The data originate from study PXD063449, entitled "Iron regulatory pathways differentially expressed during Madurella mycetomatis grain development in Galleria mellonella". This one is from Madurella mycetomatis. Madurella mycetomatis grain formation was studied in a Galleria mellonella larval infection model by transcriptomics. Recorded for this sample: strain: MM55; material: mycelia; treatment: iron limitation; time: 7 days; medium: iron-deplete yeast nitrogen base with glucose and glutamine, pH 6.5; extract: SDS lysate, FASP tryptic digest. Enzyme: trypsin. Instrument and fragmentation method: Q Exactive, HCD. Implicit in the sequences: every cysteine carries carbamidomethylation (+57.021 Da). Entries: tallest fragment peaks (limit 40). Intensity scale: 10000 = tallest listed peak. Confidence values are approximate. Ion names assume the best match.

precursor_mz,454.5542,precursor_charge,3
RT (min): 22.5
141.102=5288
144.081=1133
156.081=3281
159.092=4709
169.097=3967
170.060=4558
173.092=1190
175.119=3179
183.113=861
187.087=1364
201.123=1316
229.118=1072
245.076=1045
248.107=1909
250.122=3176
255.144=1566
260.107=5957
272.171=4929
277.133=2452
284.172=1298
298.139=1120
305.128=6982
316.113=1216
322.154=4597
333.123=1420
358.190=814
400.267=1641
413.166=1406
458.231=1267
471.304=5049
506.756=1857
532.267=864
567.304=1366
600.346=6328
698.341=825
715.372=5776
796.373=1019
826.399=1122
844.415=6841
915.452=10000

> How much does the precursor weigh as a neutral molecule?
That works out to 1360.641 Da: (m/z − 1.00728) × 3.

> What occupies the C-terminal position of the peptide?
Arginine, i.e. R.

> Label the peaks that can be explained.
175.119: y1+ +R, 272.171: y2+ +P, 400.267: y3+ +K, 471.304: y4+ +A, 600.346: y5+ +E, 715.372: y6+ +D, 358.190: y6++, 844.415: y7+ +E, 915.452: y8+ +A, 458.231: y8++, 506.756: y9++ +P, 255.144: y2-NH3+, 698.341: y6-NH3+, 826.399: y7-H2O+, 322.154: a2+, 141.102: PA-CO internal, 169.097: PA internal, 245.076: ED internal, 298.139: PAE internal, 316.113: AED internal, 413.166: PAED internal, 159.092: imm(W)

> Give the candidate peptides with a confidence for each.
* WYPAEDEAKPR (99%)

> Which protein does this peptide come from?
60S ribosomal protein L6 (MMYC01_200531, A0A175WGX5), residues 27 to 37.

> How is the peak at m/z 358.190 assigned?
The signal at m/z 358.190 is annotated y6++: the last 6 residues (DEAKPR), charge 2+.